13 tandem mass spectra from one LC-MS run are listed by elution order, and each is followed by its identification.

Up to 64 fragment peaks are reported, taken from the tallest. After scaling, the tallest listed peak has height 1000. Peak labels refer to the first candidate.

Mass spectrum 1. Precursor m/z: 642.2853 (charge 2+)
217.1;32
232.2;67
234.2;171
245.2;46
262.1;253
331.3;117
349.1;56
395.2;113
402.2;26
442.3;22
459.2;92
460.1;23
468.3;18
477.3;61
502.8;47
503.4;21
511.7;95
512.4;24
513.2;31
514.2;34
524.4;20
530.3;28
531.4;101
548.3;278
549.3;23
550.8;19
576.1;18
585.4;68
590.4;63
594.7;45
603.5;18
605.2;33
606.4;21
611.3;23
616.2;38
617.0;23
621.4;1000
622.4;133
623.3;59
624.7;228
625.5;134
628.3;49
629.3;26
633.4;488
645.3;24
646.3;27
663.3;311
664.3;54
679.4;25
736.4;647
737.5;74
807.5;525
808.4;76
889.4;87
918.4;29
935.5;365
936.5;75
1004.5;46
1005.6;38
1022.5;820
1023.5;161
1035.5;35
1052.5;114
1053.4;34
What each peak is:
ion	m/z
y2 +GR	232.2
y3 +Y	395.2
y4 +E	524.4
y5 +P	621.4
y6 +D	736.4
y7 +A	807.5
y8 +Q	935.5
y9 +S	1022.5
y9++	511.7
y10++ +F	585.4
b2 +NF	262.1
b3 +S	349.1
b4 +Q	477.3
b5 +A	548.3
b6 +D	663.3
b8 +PE	889.4
b9 +Y	1052.5
y8-NH3	918.4
y9-H2O	1004.5
b2-NH3	245.2
b3-H2O	331.3
b4-H2O	459.2
b5-H2O	530.3
b5-NH3	531.4
b6-H2O	645.3
b6-NH3	646.3
b9-NH3	1035.5
a2	234.2
prec-H2O++	633.4
b5 isotope	549.3
y5 isotope	622.4
b6 isotope	664.3
y6 isotope	737.5
y7 isotope	808.4
y8 isotope	936.5
y9 isotope	1023.5
b9 isotope	1053.4
Possible sequences:
#1 NFSQADPEYGR: secure, 99%
Elemental formula: C55H78N16O20

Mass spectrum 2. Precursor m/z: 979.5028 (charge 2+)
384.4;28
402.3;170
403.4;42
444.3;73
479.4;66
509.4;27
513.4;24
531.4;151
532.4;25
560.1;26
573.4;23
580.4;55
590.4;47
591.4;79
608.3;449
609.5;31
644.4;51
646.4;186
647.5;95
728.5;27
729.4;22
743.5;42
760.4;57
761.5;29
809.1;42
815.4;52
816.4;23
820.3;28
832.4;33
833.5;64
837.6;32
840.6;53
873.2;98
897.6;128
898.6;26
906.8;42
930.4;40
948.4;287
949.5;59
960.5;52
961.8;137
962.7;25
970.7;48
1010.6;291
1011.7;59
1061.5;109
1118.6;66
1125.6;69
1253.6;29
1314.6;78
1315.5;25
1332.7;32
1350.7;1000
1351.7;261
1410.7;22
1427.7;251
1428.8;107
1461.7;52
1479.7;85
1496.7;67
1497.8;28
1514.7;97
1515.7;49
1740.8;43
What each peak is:
ion	m/z
y4	444.3
y5 +S	531.4
y6 +I	644.4
y7 +V	743.5
y8 +P	840.6
y9 +G	897.6
y10 +L	1010.6
y11 +D	1125.6
y13 +GA	1253.6
y14 +P	1350.7
y15 +E	1479.7
y16++ +H	809.1
y17++ +G	837.6
y18++ +A	873.2
b5	479.4
b6 +E	608.3
b9 +PGA	833.5
b10 +D	948.4
b11 +L	1061.5
b12 +G	1118.6
b14 +PV	1314.6
b15 +I	1427.7
b16 +S	1514.7
b18 +PE	1740.8
y14-H2O	1332.7
y15-H2O	1461.7
b6-H2O	590.4
b6-NH3	591.4
b9-H2O	815.4
b10-H2O	930.4
b15-NH3	1410.7
b16-H2O	1496.7
a6	580.4
prec-H2O++	970.7
y5 isotope	532.4
b6 isotope	609.5
y9 isotope	898.6
b10 isotope	949.5
y10 isotope	1011.7
b14 isotope	1315.5
y14 isotope	1351.7
b15 isotope	1428.8
b16 isotope	1515.7
Possible sequences:
#1 VNAGHEPGADLGPVISPEAK: secure, 99%
Elemental formula: C85H136N24O29

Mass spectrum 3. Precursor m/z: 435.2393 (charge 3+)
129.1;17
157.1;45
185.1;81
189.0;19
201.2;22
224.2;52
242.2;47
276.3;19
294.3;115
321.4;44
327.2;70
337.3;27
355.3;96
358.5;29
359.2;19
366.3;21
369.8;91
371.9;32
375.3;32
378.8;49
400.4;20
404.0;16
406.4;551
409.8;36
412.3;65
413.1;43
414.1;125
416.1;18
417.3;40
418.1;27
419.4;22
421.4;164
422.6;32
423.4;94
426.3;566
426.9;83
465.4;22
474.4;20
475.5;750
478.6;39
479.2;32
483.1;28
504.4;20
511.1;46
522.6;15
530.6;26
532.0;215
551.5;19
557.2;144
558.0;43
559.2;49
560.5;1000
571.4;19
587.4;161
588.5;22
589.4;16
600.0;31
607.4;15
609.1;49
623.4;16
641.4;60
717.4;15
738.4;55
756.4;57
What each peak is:
ion	m/z
y3 +SLR	375.3
y5 +PD	587.4
y5++	294.3
y8++ +SFK	475.5
y9++ +I	532.0
y10++ +G	560.5
y11++ +P	609.1
y11+++	406.4
b2 +SP	185.1
b3 +G	242.2
b4 +I	355.3
b9++	465.4
b3-H2O	224.2
b4-H2O	337.3
y5 isotope	588.5
Possible sequences:
#1 SPGISFKPDSLR: secure, 99%
Elemental formula: C58H94N16O18

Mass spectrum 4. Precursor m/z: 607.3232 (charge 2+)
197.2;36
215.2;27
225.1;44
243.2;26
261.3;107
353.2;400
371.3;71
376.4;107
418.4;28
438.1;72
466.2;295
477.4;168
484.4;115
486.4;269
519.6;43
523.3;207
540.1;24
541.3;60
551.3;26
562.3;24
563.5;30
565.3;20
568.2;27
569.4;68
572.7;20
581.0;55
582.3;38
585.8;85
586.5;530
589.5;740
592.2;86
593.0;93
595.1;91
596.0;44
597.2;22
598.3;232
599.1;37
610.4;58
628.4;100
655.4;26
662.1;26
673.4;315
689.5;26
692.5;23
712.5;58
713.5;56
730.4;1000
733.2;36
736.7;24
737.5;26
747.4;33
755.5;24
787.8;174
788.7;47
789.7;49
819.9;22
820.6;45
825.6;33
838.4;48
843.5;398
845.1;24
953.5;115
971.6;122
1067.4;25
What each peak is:
ion	m/z
y2 +NK	261.3
y3 +D	376.4
y5 +PL	586.5
y6 +S	673.4
y7 +G	730.4
y8 +L	843.5
y9 +Q	971.6
y9++	486.4
b3 +EIQ	371.3
b4 +L	484.4
b5 +G	541.3
b6 +S	628.4
b9 +PLD	953.5
y5-NH3	569.4
y6-H2O	655.4
y7-H2O	712.5
y8-H2O	825.6
y9-H2O++	477.4
b3-H2O	353.2
b4-H2O	466.2
b5-H2O	523.3
b6-H2O	610.4
b8-H2O	820.6
a2	215.2
prec-H2O++	598.3
Possible sequences:
#1 EIQLGSPLDNK: secure, 99%
Elemental formula: C52H88N14O19

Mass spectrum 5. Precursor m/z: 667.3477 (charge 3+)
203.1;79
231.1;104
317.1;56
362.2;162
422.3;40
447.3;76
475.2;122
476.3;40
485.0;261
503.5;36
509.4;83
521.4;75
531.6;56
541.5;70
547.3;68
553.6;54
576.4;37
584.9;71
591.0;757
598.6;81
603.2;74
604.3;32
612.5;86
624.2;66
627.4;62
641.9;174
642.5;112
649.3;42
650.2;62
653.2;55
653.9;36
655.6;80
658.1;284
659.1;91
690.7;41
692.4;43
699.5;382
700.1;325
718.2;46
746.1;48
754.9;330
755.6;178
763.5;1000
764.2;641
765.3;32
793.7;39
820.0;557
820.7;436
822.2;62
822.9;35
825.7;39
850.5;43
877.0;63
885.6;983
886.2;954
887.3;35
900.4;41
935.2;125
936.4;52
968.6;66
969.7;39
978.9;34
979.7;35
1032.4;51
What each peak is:
ion	m/z
y9	968.6
y9++	485.0
y11++ +NI	598.6
y12++ +S	641.9
y13++ +D	699.5
y14++ +Q	763.5
y14+++	509.4
y15++ +I	820.0
y16++ +M	885.6
y16+++	591.0
y17++ +V	935.2
b2 +MV	231.1
b3 +M	362.2
b4 +I	475.2
b5 +Q	603.2
b6 +D	718.2
b9 +SNI	1032.4
a2	203.1
b4 isotope	476.3
b5 isotope	604.3
y9 isotope	969.7
Possible sequences:
#1 MVMIQDSNIPSAAEKPLR: secure, 99%
Elemental formula: C85H146N24O27S2; Protein match: Far upstream element-binding protein 3 (CGI_10021712, K1RKC1)

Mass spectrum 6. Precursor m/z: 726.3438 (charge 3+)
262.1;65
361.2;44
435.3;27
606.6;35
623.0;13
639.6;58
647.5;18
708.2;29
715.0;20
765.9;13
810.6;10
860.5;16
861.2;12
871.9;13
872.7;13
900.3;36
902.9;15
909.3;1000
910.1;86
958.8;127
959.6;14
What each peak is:
ion	m/z
y3 +PYR	435.3
y12++	708.2
y16++	909.3
y16+++	606.6
y17++ +V	958.8
y17+++	639.6
b2 +FN	262.1
b3 +V	361.2
Possible sequences:
#1 FNVPTGFGIHQSMNPDPYR: probable, 90%
Elemental formula: C98H141N27O28S

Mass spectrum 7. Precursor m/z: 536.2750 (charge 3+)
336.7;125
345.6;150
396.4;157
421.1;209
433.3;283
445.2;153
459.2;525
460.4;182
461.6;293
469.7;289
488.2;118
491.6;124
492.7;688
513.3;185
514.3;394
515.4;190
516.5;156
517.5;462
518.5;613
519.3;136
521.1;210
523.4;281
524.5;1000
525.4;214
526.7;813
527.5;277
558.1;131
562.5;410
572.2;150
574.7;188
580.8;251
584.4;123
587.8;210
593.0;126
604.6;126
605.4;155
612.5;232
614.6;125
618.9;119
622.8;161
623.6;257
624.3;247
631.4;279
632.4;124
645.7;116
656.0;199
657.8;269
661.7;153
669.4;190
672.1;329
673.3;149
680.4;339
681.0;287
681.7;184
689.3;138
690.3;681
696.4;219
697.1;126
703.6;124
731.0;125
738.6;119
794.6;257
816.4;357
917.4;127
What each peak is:
ion	m/z
y4	433.3
y5 +E	562.5
y6 +Q	690.3
y7++ +T	396.4
y8++ +F	469.7
b6	669.4
b7 +F	816.4
b8 +T	917.4
b8++	459.2
b10++ +QE	587.8
b11++ +S	631.4
b13++ +AQ	731.0
b9-H2O++	514.3
Possible sequences:
#1 LPMVVEFTQESAQK: probable, 90%
Elemental formula: C71H115N17O23S

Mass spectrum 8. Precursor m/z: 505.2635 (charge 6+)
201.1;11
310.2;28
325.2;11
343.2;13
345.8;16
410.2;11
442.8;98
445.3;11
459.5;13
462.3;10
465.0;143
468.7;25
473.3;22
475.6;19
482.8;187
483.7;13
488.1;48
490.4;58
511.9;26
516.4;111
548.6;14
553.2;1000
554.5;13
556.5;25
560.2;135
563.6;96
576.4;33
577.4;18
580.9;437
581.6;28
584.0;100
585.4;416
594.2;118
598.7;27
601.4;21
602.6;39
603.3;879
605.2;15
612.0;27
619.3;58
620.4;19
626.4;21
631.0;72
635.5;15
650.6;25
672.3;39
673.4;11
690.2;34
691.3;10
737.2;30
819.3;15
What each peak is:
ion	m/z
b5	619.3
b6 +A	690.2
b15+++	585.4
y14-H2O+++	560.2
b4-NH3	473.3
b5-H2O	601.4
b6-H2O	672.3
b5 isotope	620.4
b6-H2O isotope	673.4
b6 isotope	691.3
Possible sequences:
#1 ITQFEAEFLDHVKGHQQEMLTQIRK: probable, 90%
Elemental formula: C134H212N38O40S

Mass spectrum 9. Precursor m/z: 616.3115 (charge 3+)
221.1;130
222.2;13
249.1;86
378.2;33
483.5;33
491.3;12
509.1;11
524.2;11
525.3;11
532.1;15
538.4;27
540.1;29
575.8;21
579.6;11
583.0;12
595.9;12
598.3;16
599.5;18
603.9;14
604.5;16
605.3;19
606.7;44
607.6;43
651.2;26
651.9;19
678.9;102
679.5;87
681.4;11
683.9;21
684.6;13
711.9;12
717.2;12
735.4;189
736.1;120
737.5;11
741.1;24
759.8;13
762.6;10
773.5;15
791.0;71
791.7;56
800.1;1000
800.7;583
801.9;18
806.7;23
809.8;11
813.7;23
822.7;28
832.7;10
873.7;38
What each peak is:
ion	m/z
y9++	483.5
y10++ +L	540.1
y12++ +DY	678.9
y13++ +I	735.4
y14++ +E	800.1
y15++ +F	873.7
b2 +TF	249.1
b3 +E	378.2
b14++	822.7
y14-H2O++	791.0
a2	221.1
Possible sequences:
#1 TFEIDYLGNTFVKDGK: secure, 99%
Elemental formula: C85H127N19O27

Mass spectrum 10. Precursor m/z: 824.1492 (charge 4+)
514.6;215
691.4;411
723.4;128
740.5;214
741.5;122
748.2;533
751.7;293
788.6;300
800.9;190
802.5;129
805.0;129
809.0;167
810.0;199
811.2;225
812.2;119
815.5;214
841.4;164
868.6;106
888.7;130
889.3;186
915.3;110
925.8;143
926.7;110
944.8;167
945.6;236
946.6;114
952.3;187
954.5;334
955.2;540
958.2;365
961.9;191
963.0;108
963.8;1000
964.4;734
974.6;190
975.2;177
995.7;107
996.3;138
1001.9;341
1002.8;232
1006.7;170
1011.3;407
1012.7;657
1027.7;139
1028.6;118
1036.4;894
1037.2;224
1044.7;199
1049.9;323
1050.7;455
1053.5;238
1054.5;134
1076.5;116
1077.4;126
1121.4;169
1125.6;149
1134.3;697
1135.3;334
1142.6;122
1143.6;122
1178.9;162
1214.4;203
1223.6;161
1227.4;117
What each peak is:
ion	m/z
y6	740.5
y7 +T	841.4
y8 +W	1027.7
y9 +D	1142.6
y16++	954.5
y17++ +Y	1036.4
y17+++	691.4
y19++ +GL	1121.4
y20++ +D	1178.9
y21++ +A	1214.4
y25+++	963.8
y27+++ +FN	1050.7
b10	1053.5
b12 +GL	1223.6
b19++	1011.3
b20++ +M	1076.5
b21++ +D	1134.3
b22++ +W	1227.4
b28+++	1049.9
y26+++ or b19-H2O++	1001.9
y6 isotope	741.5
b10 isotope	1054.5
Possible sequences:
#1 SGFNPQHVADGLYGNHLNVMDWTTHELIK: secure, 99%
Elemental formula: C147H217N41O44S; Protein match: Methanethiol oxidase (CGI_10018510, K1QI40)

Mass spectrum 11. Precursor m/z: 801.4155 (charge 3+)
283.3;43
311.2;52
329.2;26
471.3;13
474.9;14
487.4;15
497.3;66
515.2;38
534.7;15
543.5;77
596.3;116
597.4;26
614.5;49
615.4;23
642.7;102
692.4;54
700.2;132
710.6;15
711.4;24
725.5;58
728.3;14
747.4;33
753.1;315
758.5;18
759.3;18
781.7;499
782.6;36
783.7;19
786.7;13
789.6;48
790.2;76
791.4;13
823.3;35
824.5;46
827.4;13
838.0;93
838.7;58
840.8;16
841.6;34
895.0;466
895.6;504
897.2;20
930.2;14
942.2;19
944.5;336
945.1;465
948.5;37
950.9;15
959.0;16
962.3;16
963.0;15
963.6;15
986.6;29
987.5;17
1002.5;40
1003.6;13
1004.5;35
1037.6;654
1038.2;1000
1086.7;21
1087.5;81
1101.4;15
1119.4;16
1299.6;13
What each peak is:
ion	m/z
y9	948.5
y10++ +H	543.5
y12++ +VV	642.7
y13++ +D	700.2
y14++ +Y	781.7
y15++ +L	838.0
y16++ +N	895.0
y17++ +V	944.5
y18++ +W	1037.6
y19++ +V	1087.5
b4	329.2
b5 +W	515.2
b6 +V	614.5
b8 +NL	841.6
b9 +Y	1004.5
b4-H2O	311.2
b5-H2O	497.3
b6-H2O	596.3
b7-NH3	711.4
b8-H2O	823.3
b8-NH3	824.5
b9-H2O	986.6
b6-H2O isotope	597.4
b6 isotope	615.4
b9-H2O isotope	987.5
Possible sequences:
#1 AGTVWVNLYDVVHPQAPFGGFK: secure, 99%
Elemental formula: C115H164N28O29

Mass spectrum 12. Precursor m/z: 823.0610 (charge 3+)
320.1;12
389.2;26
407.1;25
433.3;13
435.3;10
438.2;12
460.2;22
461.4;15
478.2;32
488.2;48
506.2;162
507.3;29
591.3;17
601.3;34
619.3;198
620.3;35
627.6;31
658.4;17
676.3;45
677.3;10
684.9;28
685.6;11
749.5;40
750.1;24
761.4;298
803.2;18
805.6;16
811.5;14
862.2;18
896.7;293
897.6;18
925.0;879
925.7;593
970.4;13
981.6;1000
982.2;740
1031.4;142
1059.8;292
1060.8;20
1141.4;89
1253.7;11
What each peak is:
ion	m/z
y12++	684.9
y13++ +E	749.5
y15++ +FF	896.7
y16++ +G	925.0
y17++ +I	981.6
y18++ +V	1031.4
y19++ +G	1059.8
y20++ +Y	1141.4
y20+++	761.4
b4	407.1
b5 +V	506.2
b6 +I	619.3
b7 +G	676.3
b4-H2O	389.2
b5-H2O	488.2
b6-H2O	601.3
a5	478.2
b5 isotope	507.3
b6 isotope	620.3
b7 isotope	677.3
Possible sequences:
#1 ADYGVIGFFEDGESELSKTFQK: probable, 90%
Elemental formula: C112H163N25O38

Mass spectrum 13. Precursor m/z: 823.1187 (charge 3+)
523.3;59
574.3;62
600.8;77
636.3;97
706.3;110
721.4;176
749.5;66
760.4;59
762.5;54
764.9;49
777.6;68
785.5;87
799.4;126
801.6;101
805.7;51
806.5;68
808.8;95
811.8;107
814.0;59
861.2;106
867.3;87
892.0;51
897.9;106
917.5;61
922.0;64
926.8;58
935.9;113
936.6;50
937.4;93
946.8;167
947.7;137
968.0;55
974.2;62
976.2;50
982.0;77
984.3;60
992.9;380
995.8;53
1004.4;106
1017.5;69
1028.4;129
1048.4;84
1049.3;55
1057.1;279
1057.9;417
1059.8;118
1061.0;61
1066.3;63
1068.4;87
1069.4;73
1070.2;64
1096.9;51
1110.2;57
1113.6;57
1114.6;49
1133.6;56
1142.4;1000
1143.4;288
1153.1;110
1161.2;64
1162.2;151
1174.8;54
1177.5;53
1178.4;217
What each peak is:
ion	m/z
y5	574.3
y7 +QV	801.6
y12++	706.3
y15++ +LEE	892.0
y16++ +S	935.9
y17++ +N	992.9
y18++ +E	1057.1
y19++ +L	1113.6
y20++ +G	1142.4
y21+++ +A	785.5
b14++	777.6
b16++ +LQ	897.9
b18++ +VL	1004.4
b19++ +Q	1068.4
b21++ +DA	1161.2
Possible sequences:
#1 IAGLENSLEEVIRELQVLQDAK: secure, 99%
Elemental formula: C107H183N29O37

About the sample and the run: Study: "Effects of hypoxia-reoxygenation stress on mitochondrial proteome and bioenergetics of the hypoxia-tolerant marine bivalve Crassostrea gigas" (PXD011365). The sample is from Magallana gigas. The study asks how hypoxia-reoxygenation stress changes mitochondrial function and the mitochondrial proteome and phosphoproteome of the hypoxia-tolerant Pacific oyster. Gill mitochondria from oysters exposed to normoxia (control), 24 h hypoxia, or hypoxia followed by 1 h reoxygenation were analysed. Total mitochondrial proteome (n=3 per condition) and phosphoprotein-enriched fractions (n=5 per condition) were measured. Conditions of this sample: material: gill mitochondria. Digestion of the proteins employed trypsin. The data were collected using CID fragmentation. Fragment masses are of low resolution, good to about 0.5 m/z.